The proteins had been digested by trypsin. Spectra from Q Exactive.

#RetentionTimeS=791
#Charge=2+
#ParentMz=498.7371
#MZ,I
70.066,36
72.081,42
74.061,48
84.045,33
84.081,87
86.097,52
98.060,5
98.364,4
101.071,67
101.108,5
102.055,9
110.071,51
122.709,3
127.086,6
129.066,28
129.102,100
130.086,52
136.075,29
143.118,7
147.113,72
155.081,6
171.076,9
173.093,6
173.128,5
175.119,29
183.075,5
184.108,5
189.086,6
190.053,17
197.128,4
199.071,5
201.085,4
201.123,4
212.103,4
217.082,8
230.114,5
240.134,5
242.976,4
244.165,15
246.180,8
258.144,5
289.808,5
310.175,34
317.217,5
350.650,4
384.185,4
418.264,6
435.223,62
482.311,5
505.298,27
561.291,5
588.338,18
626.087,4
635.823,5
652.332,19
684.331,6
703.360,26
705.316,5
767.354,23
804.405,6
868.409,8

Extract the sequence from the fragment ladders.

The uncharged mass of the precursor at m/z 498.7371 (2+) is 995.460 Da.

Take water plus a proton (19.018) as the start and read the y series from the C-terminus:
y1 147.113: +128.095 = K
y2 246.180: +99.067 = V
y3 317.217: +71.037 = A
y4 418.264: +101.047 = T
y5 505.298: +87.034 = S
y6 652.332: +147.034 = M(+15.99)
y7 767.354: +115.022 = D
y8 868.409: +101.055 = T
Beyond the last y ion, up to the whole peptide (MH+): 128.06 = a gap (could be Q, or A + G, in either order)

The b ions, taken from the N-terminus, build up from a proton (1.007):
b? 129.066: +128.059 = a gap (could be Q, or A + G, in either order)
b? 230.114: +101.048 = T

From these steps alone: <gap 128.059>TDM(ox)STAVK.

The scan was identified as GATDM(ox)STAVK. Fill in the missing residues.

GA accounts for the 128.059 gap (calc. 128.059).
Total: 995.459 Da calculated, 995.460 Da from the precursor.

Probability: 99%
Annotated peaks: imm(V) (72.081) | imm(T) (74.061) | imm(K-NH3) (84.081) | a2 (101.071) | imm(K) (101.108) | b2 (129.066) | y1-H2O (129.102) | y1-NH3 (130.086) | y1 (147.113) | b3-H2O (212.103) | b3 (230.114) | y2 (246.180) | y3 (317.217) | y7²⁺ (384.185) | y4 (418.264) | y5 (505.298) | y6-CH4SO (588.338) | y6 (652.332) | y7-CH4SO (703.360) | y7 (767.354) | y8-CH4SO (804.405) | y8 (868.409)